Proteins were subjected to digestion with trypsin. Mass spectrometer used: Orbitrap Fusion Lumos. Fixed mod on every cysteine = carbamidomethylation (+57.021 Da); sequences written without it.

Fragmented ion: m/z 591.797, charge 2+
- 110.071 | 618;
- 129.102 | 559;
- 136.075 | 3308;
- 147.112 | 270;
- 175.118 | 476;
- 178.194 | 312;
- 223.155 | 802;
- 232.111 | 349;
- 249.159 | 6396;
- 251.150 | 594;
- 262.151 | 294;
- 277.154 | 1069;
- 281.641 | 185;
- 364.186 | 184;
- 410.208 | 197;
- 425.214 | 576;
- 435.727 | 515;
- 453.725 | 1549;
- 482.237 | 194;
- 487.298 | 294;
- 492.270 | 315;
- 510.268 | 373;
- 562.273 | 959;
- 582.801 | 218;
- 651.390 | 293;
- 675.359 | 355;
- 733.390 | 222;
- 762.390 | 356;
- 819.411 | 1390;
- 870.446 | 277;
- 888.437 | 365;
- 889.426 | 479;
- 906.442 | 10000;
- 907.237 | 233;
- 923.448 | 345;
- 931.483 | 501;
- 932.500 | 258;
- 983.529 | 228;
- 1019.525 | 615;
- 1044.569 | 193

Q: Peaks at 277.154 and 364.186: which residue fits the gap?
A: Measured gap 87.032 versus residue mass 87.032: a match to serine (S).

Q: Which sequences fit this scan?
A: YISGSIHYSR, 0.99

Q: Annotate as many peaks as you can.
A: 110.071: immonium H; 136.075: immonium Y; 175.118: y1; 223.155: internal IH-CO; 249.159: a2; 251.150: internal IH; 262.151: y2; 277.154: b2; 364.186: b3; 410.208: y7²⁺; 425.214: y3; 453.725: y8²⁺; 510.268: y9²⁺; 562.273: y4; 675.359: y5; 762.390: y6; 819.411: y7; 888.437: y8-H2O; 906.442: y8; 1019.525: y9

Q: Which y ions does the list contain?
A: y1, y2, y3, y4, y5, y6, y7, y8 and y9.

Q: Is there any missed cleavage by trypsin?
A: None.